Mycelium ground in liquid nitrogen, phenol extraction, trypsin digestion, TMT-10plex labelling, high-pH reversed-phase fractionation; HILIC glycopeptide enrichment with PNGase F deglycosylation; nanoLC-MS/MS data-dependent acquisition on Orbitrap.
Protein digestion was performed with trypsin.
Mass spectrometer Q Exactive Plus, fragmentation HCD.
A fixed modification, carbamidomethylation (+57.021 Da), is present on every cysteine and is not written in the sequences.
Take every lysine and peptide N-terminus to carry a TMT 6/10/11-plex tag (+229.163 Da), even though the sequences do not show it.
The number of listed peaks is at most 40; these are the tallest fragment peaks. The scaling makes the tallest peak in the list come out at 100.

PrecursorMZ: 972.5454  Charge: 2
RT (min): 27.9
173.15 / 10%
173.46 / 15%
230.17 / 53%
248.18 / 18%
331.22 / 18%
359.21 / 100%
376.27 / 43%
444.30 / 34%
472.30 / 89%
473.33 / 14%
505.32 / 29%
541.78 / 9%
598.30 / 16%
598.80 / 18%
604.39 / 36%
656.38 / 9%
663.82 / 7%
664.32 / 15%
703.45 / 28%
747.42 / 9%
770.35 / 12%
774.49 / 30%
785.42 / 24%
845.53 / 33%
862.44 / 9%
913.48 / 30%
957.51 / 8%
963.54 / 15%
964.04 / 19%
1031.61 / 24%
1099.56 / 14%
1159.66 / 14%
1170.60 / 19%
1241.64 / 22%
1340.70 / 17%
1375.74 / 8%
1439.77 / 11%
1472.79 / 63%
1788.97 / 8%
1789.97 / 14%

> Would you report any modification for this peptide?
No, none.

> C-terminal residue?
Lysine, K.

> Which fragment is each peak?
{"y1 +K": 376.27, "y2 +E": 505.32, "y3 +V": 604.39, "y4 +V": 703.45, "y5 +A": 774.49, "y6 +A": 845.53, "y7 +W": 1031.61, "y8 +Q": 1159.66, "y10 +SE": 1375.74, "y11 +P": 1472.79, "b1 +E": 359.21, "b2 +I": 472.30, "b4 +PS": 656.38, "b5 +E": 785.42, "b6 +Q": 913.48, "b7 +W": 1099.56, "b8 +A": 1170.60, "b9 +A": 1241.64, "b10 +V": 1340.70, "b11 +V": 1439.77, "a1": 331.22, "a2": 444.30, "precursor-H2O++": 963.54, "precursor-NH3++": 964.04, "intact tag": 230.17}

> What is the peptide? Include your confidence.
EIPSEQWAAVVEK (confident)

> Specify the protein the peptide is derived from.
alcohol dehydrogenase (CTHT_0004620, G0RXX4, Chaetomium thermophilum), residues 5 to 17.

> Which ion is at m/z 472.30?
m/z 472.30 = b2; the first 2 residues (EI), charge 1+.

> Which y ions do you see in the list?
y1, y2, y3, y4, y5, y6, y7, y8, y10 and y11.